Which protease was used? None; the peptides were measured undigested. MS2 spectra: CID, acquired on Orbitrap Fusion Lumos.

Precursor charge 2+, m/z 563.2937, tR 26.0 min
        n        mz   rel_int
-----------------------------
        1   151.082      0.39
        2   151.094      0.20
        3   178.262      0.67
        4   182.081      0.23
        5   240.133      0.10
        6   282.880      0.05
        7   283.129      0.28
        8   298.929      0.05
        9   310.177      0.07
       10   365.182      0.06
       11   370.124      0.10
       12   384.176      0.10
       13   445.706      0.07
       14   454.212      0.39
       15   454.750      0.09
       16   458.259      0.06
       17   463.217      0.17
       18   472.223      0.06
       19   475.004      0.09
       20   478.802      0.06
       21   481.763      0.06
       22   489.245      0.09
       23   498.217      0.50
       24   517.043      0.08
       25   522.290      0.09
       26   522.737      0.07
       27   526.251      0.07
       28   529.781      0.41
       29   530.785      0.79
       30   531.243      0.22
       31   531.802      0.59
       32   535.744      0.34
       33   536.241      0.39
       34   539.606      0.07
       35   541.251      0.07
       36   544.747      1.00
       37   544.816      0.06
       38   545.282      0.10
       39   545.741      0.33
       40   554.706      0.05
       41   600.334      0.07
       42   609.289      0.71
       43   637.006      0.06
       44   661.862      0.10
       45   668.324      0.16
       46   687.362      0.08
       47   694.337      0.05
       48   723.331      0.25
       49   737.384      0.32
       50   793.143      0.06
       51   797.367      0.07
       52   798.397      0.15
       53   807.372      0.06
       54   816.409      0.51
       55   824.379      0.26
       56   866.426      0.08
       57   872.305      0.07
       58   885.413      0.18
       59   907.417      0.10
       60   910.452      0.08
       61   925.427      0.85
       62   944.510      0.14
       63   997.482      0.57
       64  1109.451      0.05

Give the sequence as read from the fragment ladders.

For the precursor at m/z 563.2937 in charge state 2+, the neutral mass is 1124.573 Da.

y series, reading in from the C-terminus, initial value water plus a proton (19.018):
y1 182.081: +163.063 = Y
y2 310.177: +128.096 = K
y4 526.251: +216.074 = maybe C + L/I, or D + T, or E + S; order not shown
y6 668.324: +142.073 = possibly A + A
y7 797.367: +129.043 = E
y8 910.452: +113.085 = L/I
y9 997.482: +87.030 = S
MH+ exceeds the last y ion by 128.10, corresponding to K

b series from the N-terminal end, starting value H+ (1.007):
b ion 458.259: +457.252 = residues not identified by this step
b ion 600.334: +142.075 = possibly A + A
b ion 687.362: +87.028 = S
b ion 816.409: +129.047 = E
b ion 944.510: +128.101 = K
Final b -> MH+ less water: 163.06 = Y

That gives KSLE<142.075>SEKY; these steps do not settle the rest. Read L as L or I.

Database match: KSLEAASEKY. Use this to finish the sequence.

AA accounts for the 142.075 gap (calc. 142.074).
The whole peptide comes to 1124.571 Da, against 1124.573 measured.

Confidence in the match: 0.99
Peaks accounted for: 182.08 (y1), 310.18 (y2), 526.25 (y4), 668.32 (y6), 797.37 (y7), 910.45 (y8), 997.48 (y9), 458.26 (b4), 600.33 (b6), 687.36 (b7), 816.41 (b8), 944.51 (b9), 798.40 (b8-H2O)